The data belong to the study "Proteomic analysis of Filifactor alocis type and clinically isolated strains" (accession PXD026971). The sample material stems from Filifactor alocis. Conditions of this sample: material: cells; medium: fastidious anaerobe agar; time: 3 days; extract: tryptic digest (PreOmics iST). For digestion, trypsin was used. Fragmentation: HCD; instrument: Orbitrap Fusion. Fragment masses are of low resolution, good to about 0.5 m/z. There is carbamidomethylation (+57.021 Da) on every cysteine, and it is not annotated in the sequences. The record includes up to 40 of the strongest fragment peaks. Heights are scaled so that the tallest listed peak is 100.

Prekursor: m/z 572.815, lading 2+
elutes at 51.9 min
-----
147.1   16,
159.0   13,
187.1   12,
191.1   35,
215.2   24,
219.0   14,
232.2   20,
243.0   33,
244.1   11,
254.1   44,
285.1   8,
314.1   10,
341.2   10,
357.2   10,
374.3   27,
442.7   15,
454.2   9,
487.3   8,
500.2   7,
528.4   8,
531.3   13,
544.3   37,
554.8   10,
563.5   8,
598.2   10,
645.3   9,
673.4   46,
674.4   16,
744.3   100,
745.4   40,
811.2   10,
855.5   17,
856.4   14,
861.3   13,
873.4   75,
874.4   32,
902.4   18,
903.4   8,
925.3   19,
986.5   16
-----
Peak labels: 147.1 is y1 +K; 374.3 is y3 +NI; 487.3 is y4 +I; 544.3 is y5 +G; 673.4 is y6 +E; 744.3 is y7 +A; 873.4 is y8 +E; 986.5 is y9 +I; 159.0 is b2 +GT; 357.2 is y3-NH3; 855.5 is y8-H2O; 254.1 is b3-H2O; 454.2 is b5-H2O; 674.4 is y6 isotope; 745.4 is y7 isotope; 874.4 is y8 isotope
Top candidate: GTIEAEGINIK, 99%
Molecular formula: C49H85N13O18 | Calculated mass: 1143.6136 Da | Matched intensity: 60% | Bonds covered: 8 of 10 | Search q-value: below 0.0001 | Source protein: Copper amine oxidase domain protein (HMPREF0389_01225, D6GSY8) | Protein positions: 473-483 | Neutral mass: 1143.615 Da